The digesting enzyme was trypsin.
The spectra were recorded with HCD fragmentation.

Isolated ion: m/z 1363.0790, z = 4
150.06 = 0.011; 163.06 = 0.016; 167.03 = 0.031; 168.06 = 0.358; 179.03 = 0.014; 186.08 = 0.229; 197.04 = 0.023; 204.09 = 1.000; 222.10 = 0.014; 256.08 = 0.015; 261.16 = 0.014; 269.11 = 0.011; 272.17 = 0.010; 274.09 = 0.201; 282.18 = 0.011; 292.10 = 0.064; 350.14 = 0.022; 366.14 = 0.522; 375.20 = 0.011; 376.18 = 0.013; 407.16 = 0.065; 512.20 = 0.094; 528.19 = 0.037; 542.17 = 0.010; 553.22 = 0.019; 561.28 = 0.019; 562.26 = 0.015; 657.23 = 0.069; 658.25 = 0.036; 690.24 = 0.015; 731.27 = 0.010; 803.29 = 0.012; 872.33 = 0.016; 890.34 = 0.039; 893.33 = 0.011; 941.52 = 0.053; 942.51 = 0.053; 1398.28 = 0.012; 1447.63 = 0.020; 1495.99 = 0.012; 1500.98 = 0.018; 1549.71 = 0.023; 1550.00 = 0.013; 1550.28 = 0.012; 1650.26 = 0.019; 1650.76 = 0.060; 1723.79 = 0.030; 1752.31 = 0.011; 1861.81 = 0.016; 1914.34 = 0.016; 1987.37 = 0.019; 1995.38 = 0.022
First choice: unassigned
Measured neutral mass: 5448.287 Da